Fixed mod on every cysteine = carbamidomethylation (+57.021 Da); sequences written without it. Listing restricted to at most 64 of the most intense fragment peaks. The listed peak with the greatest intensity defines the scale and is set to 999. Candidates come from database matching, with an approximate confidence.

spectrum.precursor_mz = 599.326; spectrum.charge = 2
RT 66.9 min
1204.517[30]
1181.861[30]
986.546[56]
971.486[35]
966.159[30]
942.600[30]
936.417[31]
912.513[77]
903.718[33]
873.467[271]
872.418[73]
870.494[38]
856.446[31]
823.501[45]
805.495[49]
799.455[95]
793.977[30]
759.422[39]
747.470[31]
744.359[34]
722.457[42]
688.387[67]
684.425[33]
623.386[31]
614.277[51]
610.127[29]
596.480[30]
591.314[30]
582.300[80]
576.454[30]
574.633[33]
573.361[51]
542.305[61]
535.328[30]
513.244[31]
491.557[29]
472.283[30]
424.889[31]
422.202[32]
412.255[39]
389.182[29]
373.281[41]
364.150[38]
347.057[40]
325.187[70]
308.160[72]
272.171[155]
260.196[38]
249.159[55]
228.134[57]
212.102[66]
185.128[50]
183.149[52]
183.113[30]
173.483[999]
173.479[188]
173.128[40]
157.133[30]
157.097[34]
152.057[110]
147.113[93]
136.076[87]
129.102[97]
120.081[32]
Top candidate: NPINADAELIK
Confidence: firm
Modifications: none | Molecular formula: C52H88N14O18 | Monoisotopic mass: 1196.6401 Da | Explained intensity: 25% | Bonds covered: 9 of 10 | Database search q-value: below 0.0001 | Source protein: Uncharacterized protein (CHLRE_17g702200v5, A0A2K3CP02) | Residues: 276-286 | Organism: Chlamydomonas reinhardtii | Order not shown by the fragments: A7-E8
Labelled peaks: 147.113 = y(1), 260.196 = y(2), 373.281 = y(3), 573.361 = y(5), 688.387 = y(6), 759.422 = y(7), 873.467 = y(8), 986.546 = y(9), 542.305 = y(10)^2, 212.102 = b(2), 325.187 = b(3), 129.102 = y(1)-H2O, 856.446 = y(8)-NH3, 308.160 = b(3)-NH3, 422.202 = b(4)-NH3

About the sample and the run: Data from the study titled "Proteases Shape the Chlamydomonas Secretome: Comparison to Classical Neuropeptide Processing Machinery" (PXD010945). Sample: Chlamydomonas reinhardtii. Experimental condition: material: soluble secretome of mating gametes; extract: SDS-PAGE gel slice, tryptic digest. The digesting enzyme was trypsin. Instrument and fragmentation method: Orbitrap Fusion, HCD.